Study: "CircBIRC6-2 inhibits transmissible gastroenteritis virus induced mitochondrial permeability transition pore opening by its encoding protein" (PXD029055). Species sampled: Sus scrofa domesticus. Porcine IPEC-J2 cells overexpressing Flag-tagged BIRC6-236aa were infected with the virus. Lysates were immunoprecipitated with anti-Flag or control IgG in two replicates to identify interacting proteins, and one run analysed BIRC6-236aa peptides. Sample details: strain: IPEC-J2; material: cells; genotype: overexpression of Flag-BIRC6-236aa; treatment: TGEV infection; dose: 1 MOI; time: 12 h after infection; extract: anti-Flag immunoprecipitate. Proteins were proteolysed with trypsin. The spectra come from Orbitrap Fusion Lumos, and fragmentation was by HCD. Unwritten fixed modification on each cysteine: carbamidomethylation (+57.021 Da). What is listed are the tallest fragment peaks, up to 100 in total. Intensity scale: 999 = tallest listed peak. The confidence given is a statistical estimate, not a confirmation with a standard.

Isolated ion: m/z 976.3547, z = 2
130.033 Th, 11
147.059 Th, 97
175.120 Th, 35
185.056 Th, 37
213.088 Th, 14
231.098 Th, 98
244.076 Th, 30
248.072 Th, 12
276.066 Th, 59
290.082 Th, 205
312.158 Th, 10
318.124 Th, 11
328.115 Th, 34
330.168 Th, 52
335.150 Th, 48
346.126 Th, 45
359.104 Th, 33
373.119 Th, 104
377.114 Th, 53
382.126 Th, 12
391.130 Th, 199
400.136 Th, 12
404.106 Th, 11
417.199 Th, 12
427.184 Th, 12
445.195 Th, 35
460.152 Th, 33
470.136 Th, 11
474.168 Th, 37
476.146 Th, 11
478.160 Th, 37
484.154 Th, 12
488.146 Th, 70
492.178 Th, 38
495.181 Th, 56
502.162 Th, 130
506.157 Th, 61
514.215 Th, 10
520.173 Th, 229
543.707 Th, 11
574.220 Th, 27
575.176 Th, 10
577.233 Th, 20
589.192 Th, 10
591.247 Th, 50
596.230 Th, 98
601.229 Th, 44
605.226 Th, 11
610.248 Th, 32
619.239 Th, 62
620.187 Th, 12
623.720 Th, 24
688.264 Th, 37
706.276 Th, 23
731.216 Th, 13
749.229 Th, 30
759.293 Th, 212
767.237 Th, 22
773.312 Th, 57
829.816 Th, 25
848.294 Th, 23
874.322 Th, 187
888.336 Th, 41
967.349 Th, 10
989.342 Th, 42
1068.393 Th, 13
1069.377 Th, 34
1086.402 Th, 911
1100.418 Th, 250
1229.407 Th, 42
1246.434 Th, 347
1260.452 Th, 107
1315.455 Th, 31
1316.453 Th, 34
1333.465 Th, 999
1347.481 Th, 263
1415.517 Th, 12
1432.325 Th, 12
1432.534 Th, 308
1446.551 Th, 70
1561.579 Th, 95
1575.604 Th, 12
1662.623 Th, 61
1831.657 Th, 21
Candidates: no peptide assigned
Precursor neutral mass: 1950.695 Da